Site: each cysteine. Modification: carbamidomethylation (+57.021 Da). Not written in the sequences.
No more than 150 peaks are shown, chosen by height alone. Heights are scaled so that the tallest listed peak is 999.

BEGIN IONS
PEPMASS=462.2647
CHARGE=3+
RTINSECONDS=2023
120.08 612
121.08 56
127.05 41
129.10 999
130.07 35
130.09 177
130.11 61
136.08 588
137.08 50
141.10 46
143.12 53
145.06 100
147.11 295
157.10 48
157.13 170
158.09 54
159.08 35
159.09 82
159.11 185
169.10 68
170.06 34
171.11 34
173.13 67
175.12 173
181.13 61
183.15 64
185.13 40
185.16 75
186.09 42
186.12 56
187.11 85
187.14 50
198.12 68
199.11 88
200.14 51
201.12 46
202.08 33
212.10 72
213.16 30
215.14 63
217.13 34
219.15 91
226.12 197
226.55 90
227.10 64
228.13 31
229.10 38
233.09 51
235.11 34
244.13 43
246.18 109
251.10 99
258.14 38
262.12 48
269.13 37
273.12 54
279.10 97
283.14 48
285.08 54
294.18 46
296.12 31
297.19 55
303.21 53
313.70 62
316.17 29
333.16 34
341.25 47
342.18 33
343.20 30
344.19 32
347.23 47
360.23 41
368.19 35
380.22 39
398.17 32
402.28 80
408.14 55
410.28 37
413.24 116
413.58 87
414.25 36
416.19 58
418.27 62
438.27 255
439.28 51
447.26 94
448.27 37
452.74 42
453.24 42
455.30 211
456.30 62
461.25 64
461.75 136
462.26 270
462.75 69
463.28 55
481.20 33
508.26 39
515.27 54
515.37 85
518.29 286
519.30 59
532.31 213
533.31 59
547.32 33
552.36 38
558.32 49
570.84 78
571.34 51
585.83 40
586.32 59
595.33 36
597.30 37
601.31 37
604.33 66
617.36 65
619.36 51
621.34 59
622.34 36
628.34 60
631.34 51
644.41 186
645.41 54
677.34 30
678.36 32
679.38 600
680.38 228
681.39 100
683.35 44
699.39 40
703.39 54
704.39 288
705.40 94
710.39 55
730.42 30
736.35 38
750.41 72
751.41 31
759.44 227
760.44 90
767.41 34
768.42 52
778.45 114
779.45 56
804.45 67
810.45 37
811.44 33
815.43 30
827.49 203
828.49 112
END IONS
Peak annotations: y1 147.11; y2 246.18; y3 360.23; y4 447.26; y5 518.29; y6 617.36; y7 704.39; b3 341.25; b4 455.30; b5 552.36; b7 768.42; y1-H2O 129.10; y1-NH3 130.09; y3-NH3 343.20; y7-NH3^2 344.19; y8-H2O 815.43; b4-NH3 438.27; b4-H2O^2 219.15; b7-H2O 750.41; y1-H2O 13C 130.11; b4-NH3 13C 439.28; b4 13C 456.30; y5 13C 519.30; y7 13C 705.40; b7-H2O 13C 751.41
What it could be:
1. KLVNPESVASNVK 99%
Mods: none
Precursor error: +0.1 ppm
Intensity explained: 26%
Bonds covered: 10 of 12
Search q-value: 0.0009
Protein match: Alanine--tRNA ligase (alaS, H9U9P0)
Location: 746-758
Neutral mass: 1383.772 Da
Residues whose order the peaks leave open: K1-V3
Apparently also in the isolation window: GSVFNATVK (2+, m/z 461.75): b2 145.06; b3 244.13; y3 347.23; y4 418.27; y5 532.31; y6 679.38; y7 778.45

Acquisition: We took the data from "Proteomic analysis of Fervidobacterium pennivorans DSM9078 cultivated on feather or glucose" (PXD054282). Species: Fervidobacterium pennivorans DSM 9078. Recorded for this sample: strain: DSM 9078; genome: CP003260. Peptides were generated by digestion with trypsin. Instrument used: Orbitrap Exploris 480.